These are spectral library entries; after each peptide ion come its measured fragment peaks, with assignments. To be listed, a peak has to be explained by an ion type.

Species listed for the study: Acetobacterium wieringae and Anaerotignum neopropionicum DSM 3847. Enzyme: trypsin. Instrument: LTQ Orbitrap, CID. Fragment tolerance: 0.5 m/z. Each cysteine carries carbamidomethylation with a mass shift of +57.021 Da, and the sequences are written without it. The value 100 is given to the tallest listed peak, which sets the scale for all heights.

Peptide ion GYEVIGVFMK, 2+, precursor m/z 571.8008
221.26 12 b2
260.26 7 y2-18
425.19 59 y3
524.29 17 y4
543.30 41 y9^2
562.35 100 b5
563.40 18 b5+i
581.41 31 y5
694.42 19 y6
718.30 61 b7
793.53 22 y7
922.42 8 y8
Match confidence: 0.99